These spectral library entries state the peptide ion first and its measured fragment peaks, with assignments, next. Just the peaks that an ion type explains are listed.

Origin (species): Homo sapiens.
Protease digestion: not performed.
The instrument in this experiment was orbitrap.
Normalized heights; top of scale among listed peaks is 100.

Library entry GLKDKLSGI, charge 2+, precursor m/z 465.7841
117.066	2	int(SG-CO)
132.102	17	y1
143.118	100	a2
145.061	7	int(SG)
171.113	9	b2
173.128	5	int(LS-CO)
189.123	15	y2
201.124	4	int(LS)
242.187	2	int(LK)
244.130	13	int(KD)
258.145	4	y3-H2O
276.156	5	y3
319.205	3	b6-H2O^2
329.218	4	int(KLS)
357.213	17	int(LKD)
371.726	2	b7^2
386.240	3	a4
389.240	3	y4
396.224	2	b4-H2O
414.234	8	b4
444.245	6	int(DKLS)
485.308	10	int(LKDK)
517.335	9	y5
542.330	4	b5
614.354	2	y6-H2O
627.417	3	a6
632.362	26	y6
637.403	7	b6-H2O
655.414	4	b6
714.452	9	a7
742.443	9	b7
743.431	22	y7-NH3
760.456	51	y7
930.562	5	precursor
Chance of being right: 99%